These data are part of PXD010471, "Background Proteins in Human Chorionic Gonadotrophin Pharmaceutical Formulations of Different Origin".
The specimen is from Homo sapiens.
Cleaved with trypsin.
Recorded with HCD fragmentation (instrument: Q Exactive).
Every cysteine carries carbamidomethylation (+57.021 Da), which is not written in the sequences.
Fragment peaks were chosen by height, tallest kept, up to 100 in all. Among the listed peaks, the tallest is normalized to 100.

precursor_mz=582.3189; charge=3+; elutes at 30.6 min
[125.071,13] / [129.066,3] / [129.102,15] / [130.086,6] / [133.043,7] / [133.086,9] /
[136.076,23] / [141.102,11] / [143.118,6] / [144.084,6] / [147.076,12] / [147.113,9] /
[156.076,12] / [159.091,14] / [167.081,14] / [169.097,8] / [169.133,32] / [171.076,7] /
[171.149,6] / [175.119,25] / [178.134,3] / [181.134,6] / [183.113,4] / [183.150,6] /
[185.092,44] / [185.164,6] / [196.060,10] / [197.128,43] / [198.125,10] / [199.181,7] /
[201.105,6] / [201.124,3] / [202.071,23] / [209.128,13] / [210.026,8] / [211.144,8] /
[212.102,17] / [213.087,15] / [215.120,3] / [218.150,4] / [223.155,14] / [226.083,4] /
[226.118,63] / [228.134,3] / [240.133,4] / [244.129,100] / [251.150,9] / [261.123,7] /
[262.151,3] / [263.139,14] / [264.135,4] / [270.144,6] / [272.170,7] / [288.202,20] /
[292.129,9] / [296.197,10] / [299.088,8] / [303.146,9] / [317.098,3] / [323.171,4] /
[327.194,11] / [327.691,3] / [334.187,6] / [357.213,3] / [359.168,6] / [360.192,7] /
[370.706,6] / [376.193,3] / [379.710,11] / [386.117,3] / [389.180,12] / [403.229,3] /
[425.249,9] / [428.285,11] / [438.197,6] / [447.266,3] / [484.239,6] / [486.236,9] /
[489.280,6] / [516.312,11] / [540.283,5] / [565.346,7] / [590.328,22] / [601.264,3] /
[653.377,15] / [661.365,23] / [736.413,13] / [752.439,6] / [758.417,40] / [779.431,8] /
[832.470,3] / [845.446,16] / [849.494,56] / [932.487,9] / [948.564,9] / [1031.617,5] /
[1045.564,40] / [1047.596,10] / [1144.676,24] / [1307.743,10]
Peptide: DPPQYPVVPVHLDRI, 99%
PTMs: none; Precursor mass error: +2.3 ppm; Matched intensity: 30%; Bond coverage: 10 of 14; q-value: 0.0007; Order taken from the database: D1-P2, P3-Q4, P6-V7, R14-I15
Peak annotations:
immonium Y 136.076
a2 185.092
b2 213.087
y2 288.202
b3-H2O 292.129
internal PVV 296.197
internal PPQ 323.171
y5 2+ 327.194
internal PVH 334.187
internal YPV 360.192
internal PQY 389.180
y3 403.229
y7 2+ 425.249
b4 438.197
internal PPQY 486.236
y4 516.312
b5 601.264
y5 653.377
y6 752.439
y13-NH3 2+ 758.417
y7-NH3 832.470
y7 849.494
y8 948.564
y10 1144.676
y11 1307.743